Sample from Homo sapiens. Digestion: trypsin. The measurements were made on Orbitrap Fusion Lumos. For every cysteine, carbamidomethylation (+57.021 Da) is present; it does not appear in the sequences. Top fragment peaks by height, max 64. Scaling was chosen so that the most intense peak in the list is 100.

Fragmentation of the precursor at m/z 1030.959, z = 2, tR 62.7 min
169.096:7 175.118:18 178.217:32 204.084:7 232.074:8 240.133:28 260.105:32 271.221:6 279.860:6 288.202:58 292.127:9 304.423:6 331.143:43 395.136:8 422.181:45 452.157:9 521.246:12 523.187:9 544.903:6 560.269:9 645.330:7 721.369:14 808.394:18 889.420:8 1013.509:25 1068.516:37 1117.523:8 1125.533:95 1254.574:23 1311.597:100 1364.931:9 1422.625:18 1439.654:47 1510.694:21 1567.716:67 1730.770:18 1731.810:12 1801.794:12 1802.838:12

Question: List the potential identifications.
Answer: VCAYGAQGEGPYSSLVSCR
Confidence: 99%
Alternative assignments: nothing close

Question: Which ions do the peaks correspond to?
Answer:
175.118 → y1
232.074 → internal-CA
260.105 → b2
292.127 → internal-AYG
331.143 → b3
395.136 → internal-CAY
422.181 → y3
452.157 → internal-CAYG
521.246 → y4
721.369 → y6
808.394 → y7
1068.516 → y9
1125.533 → y10
1254.574 → y11
1311.597 → y12
1422.625 → y13-NH3
1439.654 → y13
1510.694 → y14
1567.716 → y15
1730.770 → y16
1801.794 → y17

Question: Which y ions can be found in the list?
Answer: y1, y3, y4, y6, y7, y9, y10, y11, y12, y13, y14, y15, y16 and y17.

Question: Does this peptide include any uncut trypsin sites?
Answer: None.

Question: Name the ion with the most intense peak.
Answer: m/z 1311.597 is due to y12, that is, the last 12 residues (GEGPYSSLVSCR), charge 1+.

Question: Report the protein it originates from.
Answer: Integrin beta-4 (ITGB4, P16144), residues 1196 to 1214.